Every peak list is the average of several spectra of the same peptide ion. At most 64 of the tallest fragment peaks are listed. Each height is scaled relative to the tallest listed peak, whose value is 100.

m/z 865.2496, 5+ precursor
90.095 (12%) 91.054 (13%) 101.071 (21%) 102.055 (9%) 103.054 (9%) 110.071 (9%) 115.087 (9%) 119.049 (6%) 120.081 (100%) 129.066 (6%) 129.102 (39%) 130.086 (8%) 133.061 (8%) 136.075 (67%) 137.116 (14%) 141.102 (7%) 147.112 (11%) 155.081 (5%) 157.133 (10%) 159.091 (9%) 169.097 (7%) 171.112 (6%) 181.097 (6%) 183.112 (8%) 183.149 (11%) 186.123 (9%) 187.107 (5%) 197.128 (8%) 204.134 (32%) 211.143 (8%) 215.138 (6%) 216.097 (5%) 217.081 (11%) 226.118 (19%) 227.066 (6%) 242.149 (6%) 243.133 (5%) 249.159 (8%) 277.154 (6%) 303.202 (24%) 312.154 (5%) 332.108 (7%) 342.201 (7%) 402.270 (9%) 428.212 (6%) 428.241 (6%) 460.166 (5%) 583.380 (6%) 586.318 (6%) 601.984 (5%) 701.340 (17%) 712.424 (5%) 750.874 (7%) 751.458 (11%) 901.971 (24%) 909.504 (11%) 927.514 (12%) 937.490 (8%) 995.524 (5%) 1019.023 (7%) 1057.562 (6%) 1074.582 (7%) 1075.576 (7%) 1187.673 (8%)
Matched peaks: imm Q 101.071, imm E 102.055, imm F 120.081, y1-H2O+ 129.102, y1-NH3+ 130.086, imm Y 136.075, internal AP-CO 141.102, y1+ 147.112, internal AP 169.097, y2-H2O+ 186.123, y2-NH3+ 187.107, y2+ 204.134, internal IE-CO 215.138, internal NT 216.097, internal SE 217.081, internal PQ 226.118, internal QL 242.149, internal IE 243.133, internal LY-CO 249.159, internal LY 277.154, y3+ 303.202, internal SED 332.108, b3+ 342.201, y4+ 402.270, internal DQLA 428.212, internal SEDQ 460.166, b5+ 583.380, b6+ 712.424, b13-H2O++ 750.874, y16++ 901.971, b8-H2O+ 909.504, b8+ 927.514, y17++ 937.490, y18++ 1019.023, b9-NH3+ 1057.562, b9+ 1074.582, b9+ 13C 1075.576, b10+ 1187.673
First choice: DLIKIENTFLSEDQVDQLALYAPQATVNRIDNYEVVGK
ID confidence: 0.90
Calculated mass: 4321.2118 Da; Matched intensity: 72%; Bonds covered: 13 of 37; From protein: Aspartate carbamoyltransferase regulatory chain (pyrI, P0A7F3); Protein positions: 57-94; Species: Escherichia coli; Order taken from the database: D1-I3, K4-I5, N7-T8, S11-L20, P23-E34

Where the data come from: The sample was sourced from Escherichia coli. Fragmentation mode: HCD.